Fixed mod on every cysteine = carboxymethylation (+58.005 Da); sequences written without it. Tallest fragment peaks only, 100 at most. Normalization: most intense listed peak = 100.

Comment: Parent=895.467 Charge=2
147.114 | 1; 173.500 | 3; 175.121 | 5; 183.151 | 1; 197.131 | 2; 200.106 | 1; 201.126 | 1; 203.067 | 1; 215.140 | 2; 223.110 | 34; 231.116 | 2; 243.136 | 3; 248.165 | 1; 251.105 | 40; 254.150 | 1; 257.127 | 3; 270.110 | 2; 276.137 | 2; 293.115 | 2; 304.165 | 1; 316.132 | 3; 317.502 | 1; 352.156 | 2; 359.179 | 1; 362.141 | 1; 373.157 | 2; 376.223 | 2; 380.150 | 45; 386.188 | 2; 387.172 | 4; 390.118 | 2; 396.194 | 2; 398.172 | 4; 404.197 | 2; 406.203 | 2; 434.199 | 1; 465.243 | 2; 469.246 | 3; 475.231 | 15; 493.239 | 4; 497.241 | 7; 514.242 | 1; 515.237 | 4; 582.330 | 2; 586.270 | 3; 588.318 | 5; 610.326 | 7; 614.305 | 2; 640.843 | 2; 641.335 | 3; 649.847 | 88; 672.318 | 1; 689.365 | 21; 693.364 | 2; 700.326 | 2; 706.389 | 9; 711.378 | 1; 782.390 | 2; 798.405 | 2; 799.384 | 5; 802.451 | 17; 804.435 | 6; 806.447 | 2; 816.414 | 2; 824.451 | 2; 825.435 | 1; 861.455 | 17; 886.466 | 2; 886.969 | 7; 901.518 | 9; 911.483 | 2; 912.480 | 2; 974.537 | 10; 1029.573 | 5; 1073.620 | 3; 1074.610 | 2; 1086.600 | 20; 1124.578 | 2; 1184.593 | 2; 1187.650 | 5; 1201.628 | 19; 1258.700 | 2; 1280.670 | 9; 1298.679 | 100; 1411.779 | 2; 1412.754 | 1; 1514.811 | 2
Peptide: QFGAQANVIGPW[Dioxidation]IQTK, probability 0.85
Calculated mass: 1788.9159 Da; Explained intensity: 18%; Bond coverage: 11 of 15; Observed mass: 1788.919 Da
Marked peaks: 147.11 = y(1), 248.17 = y(2), 376.22 = y(3), 804.44 = y(6), 861.46 = y(7), 974.54 = y(8), 1073.62 = y(9), 1187.65 = y(10), 1258.70 = y(11), 1514.81 = y(14), 276.14 = b(2), 404.20 = b(4), 816.41 = b(8), 689.37 = y(5)-H2O, 316.13 = b(3)-NH3, 386.19 = b(4)-H2O, 387.17 = b(4)-NH3, 514.24 = b(5)-H2O, 515.24 = b(5)-NH3, 586.27 = b(6)-NH3, 700.33 = b(7)-NH3, 798.41 = b(8)-H2O, 799.38 = b(8)-NH3, 911.48 = b(9)-H2O, 912.48 = b(9)-NH3, 886.47 = prec-H2O^2+, 886.97 = prec-NH3^2+

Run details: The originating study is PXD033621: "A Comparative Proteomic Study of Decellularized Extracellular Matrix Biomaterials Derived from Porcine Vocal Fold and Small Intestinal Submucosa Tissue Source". The sample comes from Sus scrofa. Sample conditions: material: small intestinal submucosa; treatment: decellularized (commercial). Peptides were produced with trypsin as the protease. MS/MS acquired on Orbitrap Fusion.